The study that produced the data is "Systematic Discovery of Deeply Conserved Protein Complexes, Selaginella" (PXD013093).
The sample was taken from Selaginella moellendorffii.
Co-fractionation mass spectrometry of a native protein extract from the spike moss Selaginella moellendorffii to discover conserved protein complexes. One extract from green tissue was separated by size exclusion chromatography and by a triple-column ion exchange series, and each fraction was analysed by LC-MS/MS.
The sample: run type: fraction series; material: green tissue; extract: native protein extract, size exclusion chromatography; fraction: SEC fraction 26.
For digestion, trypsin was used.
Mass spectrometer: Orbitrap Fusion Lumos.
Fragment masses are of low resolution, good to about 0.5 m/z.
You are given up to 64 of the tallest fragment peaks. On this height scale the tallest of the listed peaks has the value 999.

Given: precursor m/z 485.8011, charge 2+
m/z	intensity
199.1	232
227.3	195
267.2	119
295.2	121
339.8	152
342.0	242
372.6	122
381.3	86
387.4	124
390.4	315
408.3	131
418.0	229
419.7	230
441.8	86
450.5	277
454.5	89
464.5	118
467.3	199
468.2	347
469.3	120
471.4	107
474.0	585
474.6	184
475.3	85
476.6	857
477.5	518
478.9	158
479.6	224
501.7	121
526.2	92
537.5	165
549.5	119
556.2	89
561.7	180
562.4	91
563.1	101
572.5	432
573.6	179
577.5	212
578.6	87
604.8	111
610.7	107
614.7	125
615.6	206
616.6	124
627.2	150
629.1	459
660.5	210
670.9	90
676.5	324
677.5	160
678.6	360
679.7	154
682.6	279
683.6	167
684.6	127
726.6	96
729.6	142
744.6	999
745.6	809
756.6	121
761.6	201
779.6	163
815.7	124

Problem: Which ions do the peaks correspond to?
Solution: b2 (227.3), y3 (387.4), b4-H2O (467.3), parent-H2O++ (476.6), y5 (615.6), y6 (744.6)

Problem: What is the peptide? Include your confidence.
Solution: LLEEVVLR 85% or something else 15%

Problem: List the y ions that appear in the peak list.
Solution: y3, y5 and y6.